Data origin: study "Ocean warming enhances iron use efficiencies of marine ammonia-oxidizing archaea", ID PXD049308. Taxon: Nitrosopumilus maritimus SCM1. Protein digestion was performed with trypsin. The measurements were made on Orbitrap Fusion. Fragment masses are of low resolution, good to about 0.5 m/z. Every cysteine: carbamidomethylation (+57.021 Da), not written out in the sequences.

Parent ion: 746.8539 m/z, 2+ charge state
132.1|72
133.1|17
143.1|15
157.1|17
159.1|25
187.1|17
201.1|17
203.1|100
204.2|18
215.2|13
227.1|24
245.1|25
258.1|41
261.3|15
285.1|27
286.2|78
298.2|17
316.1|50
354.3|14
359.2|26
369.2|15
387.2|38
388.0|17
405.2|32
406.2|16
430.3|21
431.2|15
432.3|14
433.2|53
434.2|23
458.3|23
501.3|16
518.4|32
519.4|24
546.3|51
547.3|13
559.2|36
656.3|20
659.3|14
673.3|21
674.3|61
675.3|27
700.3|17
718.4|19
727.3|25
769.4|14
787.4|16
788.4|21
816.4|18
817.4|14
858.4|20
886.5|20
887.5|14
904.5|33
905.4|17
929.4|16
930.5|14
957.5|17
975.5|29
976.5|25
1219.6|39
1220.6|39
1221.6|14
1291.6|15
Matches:
#1 MEQKALECPVCK | tentative, 60%
Measured neutral mass: 1491.693 Da
Peak identities:
mz,ion
261.3,b2+